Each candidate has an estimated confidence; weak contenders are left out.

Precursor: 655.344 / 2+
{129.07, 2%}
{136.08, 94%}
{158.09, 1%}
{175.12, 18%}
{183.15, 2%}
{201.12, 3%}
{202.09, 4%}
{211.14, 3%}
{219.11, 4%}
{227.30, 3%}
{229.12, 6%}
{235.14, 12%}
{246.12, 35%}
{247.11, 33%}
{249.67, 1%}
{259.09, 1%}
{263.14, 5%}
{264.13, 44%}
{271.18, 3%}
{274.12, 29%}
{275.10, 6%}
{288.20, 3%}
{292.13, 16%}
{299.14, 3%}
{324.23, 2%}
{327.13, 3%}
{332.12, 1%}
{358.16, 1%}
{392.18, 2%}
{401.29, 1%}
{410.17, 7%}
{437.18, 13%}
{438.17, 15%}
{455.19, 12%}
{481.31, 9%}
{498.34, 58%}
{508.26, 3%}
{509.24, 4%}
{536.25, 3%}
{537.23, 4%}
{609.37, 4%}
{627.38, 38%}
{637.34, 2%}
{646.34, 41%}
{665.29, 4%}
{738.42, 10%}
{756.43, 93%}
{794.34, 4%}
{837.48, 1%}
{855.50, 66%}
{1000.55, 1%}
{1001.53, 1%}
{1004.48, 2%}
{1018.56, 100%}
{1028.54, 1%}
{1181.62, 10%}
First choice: QYYVEEPLLR
ID confidence: 99%
Other contenders: none close
Elemental formula: C61H92N14O18
Theoretical neutral mass: 1308.6714 Da
Intensity explained: 88%
Backbone bonds with an ion: 9 of 9
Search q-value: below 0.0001
Observed mass: 1308.673 Da
Identified fragments: 136.08 [immonium Y], 158.09 [y1-NH3], 175.12 [y1], 183.15 [int(PL-CO)], 201.12 [int(VE-CO)], 211.14 [int(PL)], 229.12 [int(VE)], 235.14 [int(YV-CO)], 259.09 [int(EE)], 263.14 [int(YV)], 264.13 [a2], 271.18 [y2-NH3], 274.12 [b2-H2O], 275.10 [b2-NH3], 288.20 [y2], 292.13 [b2], 299.14 [int(YY-CO)], 324.23 [int(PLL)], 327.13 [int(YY)], 358.16 [int(VEE)], 392.18 [int(YVE)], 401.29 [y3], 437.18 [b3-H2O], 438.17 [b3-NH3], 455.19 [b3], 481.31 [y4-NH3], 498.34 [y4], 536.25 [b4-H2O], 537.23 [b4-NH3], 609.37 [y5-H2O], 627.38 [y5], 646.34 [prec-H2O++], 665.29 [b5-H2O], 738.42 [y6-H2O], 756.43 [y6], 794.34 [b6-H2O], 837.48 [y7-H2O], 855.50 [y7], 1000.55 [y8-H2O], 1001.53 [y8-NH3], 1004.48 [b8-H2O], 1018.56 [y8], 1181.62 [y9]

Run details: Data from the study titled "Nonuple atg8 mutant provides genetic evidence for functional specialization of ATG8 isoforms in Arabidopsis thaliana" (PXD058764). The material is from Arabidopsis thaliana. Conditions of this sample: strain: Col-0; material: seedlings, 7-day-old; extract: streptavidin pull-down of biotinylated proteins, on-bead trypsin digest. The protein sample was treated with trypsin for digestion. Fragment spectra were generated by HCD and measured on Orbitrap Exploris 480.